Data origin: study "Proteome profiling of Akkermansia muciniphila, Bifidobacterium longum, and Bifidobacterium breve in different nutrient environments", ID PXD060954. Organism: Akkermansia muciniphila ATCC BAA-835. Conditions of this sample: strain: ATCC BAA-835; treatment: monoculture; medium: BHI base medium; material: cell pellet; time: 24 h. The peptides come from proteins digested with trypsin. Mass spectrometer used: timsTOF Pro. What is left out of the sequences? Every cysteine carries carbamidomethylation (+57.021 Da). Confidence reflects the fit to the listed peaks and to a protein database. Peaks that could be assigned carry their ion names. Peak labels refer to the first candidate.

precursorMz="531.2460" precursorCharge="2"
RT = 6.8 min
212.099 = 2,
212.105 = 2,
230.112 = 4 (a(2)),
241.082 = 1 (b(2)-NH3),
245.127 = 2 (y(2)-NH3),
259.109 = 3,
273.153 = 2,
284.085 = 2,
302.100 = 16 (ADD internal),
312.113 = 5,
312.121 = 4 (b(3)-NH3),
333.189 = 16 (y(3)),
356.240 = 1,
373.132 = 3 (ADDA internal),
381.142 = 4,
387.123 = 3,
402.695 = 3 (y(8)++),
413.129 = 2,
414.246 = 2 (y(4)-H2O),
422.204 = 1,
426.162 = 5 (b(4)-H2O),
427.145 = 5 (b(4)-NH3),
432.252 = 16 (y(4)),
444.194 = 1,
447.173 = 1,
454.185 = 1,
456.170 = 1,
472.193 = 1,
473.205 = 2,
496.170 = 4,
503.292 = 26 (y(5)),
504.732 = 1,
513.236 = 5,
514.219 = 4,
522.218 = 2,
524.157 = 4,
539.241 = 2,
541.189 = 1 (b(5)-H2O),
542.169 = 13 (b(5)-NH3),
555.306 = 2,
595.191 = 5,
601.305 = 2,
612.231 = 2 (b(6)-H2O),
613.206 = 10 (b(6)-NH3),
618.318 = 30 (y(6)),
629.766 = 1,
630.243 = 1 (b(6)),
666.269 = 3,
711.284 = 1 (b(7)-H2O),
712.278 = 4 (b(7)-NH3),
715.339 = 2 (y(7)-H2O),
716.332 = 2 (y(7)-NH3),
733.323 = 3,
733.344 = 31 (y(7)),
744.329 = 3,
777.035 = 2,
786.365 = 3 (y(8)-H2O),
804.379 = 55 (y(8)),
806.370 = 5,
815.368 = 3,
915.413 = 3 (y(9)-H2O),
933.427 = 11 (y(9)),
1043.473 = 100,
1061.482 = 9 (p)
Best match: QEADDAVASR
Chance of being right: 0.99
Not ruled out: none close
Modified residues: none
Chemical formula: C41H68N14O19
Calculated monoisotopic mass: 1060.4785 Da
Intensity explained: 60%
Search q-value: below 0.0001
Protein match: Secretion protein HlyD family protein (Amuc_1382, B2UKT3)
Residues: 145-154
Organism: Akkermansia muciniphila
Residues the ladder does not order: A8-R10